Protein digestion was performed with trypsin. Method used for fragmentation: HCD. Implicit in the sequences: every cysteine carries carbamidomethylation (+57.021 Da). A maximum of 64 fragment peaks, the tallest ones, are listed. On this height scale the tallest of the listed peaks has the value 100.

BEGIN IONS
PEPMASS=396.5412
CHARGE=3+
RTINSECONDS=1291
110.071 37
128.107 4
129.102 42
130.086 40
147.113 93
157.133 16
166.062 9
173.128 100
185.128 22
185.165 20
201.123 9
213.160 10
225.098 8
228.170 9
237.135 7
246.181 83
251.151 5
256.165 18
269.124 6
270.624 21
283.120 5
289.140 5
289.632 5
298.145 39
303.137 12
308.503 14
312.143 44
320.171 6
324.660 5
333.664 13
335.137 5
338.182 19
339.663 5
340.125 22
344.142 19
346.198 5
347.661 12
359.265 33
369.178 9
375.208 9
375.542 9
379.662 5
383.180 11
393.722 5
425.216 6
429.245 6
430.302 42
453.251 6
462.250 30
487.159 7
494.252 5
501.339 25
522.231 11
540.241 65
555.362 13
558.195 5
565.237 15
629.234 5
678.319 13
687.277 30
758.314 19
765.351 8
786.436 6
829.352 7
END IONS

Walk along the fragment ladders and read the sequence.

In neutral form, the 3+ precursor at m/z 396.5412 has a mass of 1186.602 Da.

y series, read from the C-terminus, beginning at water plus a proton (19.018):
y1 147.113: +128.095 = K
y2 246.181: +99.068 = V
y3 359.265: +113.084 = L/I
y4 430.302: +71.037 = A
y5 501.339: +71.037 = A
Interval from the last y ion to the full peptide (MH+): 686.27 = a gap, left open

b series, reading in from the N-terminus, initial value a proton (1.007):
b2 201.123: +200.116 = a gap that could be L/I + S, or T + V
b3 338.182: +137.059 = H
b4 425.216: +87.034 = S
b5 540.241: +115.025 = D
b6 687.277: +147.036 = M(+15.99)
b7 758.314: +71.037 = A
b8 829.352: +71.038 = A
Interval from the last b ion to the full peptide (MH+ less H2O): 340.25 = a gap, left open

So far the sequence reads <200.116>HSDM[Oxidation]AALVK, with masses in place of the unread parts. Mass does not tell L from I, so L stands for either.

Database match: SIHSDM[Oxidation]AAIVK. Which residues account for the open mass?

Gap 200.116 -> SI (200.116)
Its calculated mass is 1186.602 Da, and the precursor gives 1186.602.

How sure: 0.99
Peak identities:
immonium H: 110.071
y_1-H2O: 129.102
y_1-NH3: 130.086
y_1: 147.113
int AI-CO: 157.133
a_2: 173.128
int AI: 185.128
int IV-CO: 185.165
b_2: 201.123
int IV: 213.160
int HS: 225.098
y_2-H2O: 228.170
y_2: 246.181
int IH: 251.151
int AAI: 256.165
b_5^2: 270.624
b_3-H2O: 320.171
b_6-H2O^2: 335.137
b_3: 338.182
int HSD: 340.125
b_6^2: 344.142
y_3: 359.265
parent-CH4SO^3: 375.208
parent-CH4SO^3 13C: 375.542
b_7^2: 379.662
b_4: 425.216
y_4: 430.302
y_9-CH4SO^2: 462.250
int HSDM[Oxidation]: 487.159
y_9^2: 494.252
y_5: 501.339
b_5-H2O: 522.231
b_5: 540.241
b_6: 687.277
b_7: 758.314
b_8-CH4SO: 765.351
y_8-CH4SO: 786.436
b_8: 829.352